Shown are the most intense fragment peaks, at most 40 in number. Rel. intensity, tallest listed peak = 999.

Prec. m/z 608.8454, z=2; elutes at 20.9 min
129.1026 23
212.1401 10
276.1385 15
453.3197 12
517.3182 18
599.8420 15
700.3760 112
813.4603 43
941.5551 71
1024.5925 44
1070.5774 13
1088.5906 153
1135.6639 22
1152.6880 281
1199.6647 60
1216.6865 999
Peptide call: KM[Oxidation]KLPGRENK
Confidence: high
PTMs: oxidation on M2; Molecular formula: C51H93N17O15S; Monoisotopic mass: 1215.6758 Da; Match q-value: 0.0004; Taxon: Homo sapiens; Stretches of unproven order: P5-N9
Peak annotations: [(1216.6865, "prec"), (1088.5906, "y9"), (700.3760, "y6"), (941.5551, "y8"), (1024.5925, "y9-CH4SO"), (813.4603, "y7"), (129.1026, "y1-H2O"), (517.3182, "b4"), (276.1385, "b2"), (599.8420, "prec-H2O 2+"), (1070.5774, "b9"), (453.3197, "b4-CH4SO"), (212.1401, "b2-CH4SO")]

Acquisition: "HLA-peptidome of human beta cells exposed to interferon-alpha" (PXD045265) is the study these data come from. Sample: Homo sapiens. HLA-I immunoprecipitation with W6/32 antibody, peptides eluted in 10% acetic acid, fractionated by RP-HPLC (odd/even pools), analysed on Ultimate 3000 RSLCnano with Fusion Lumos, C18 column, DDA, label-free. Recorded for this sample: strain: ECN90 beta-cell line; material: pancreatic beta cells; treatment: interferon-alpha; fraction: even HPLC fractions pool. Undigested sample; no protease applied.